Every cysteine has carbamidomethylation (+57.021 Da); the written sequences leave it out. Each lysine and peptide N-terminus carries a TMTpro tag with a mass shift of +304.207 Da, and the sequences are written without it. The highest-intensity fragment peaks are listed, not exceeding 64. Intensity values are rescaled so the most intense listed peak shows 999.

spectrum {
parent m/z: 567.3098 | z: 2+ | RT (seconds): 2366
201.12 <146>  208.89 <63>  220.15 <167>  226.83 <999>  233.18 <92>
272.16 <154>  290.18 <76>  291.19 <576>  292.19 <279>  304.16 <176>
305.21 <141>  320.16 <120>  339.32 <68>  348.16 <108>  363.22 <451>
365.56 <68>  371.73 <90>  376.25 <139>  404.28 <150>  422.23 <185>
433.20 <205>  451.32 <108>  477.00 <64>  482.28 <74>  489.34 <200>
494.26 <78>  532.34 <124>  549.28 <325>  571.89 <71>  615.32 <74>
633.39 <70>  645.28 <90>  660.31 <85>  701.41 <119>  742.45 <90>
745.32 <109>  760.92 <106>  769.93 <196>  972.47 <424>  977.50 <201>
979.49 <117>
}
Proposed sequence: ALPDEER
Confidence: 0.90
Modified residues: only the fixed ones; Bonds covered: 4 of 6; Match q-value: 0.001; Neutral mass: 1132.605 Da; Residues whose order the peaks leave open: P3-D4, E6-R7
Ion assignments: {"y2": 304.16, "tag ion": 305.21, "b1": 376.25, "y3": 433.20, "b2": 489.34, "y5": 645.28, "b4": 701.41}

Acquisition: Proteolysis: trypsin. Analysis was carried out on Orbitrap Fusion Lumos.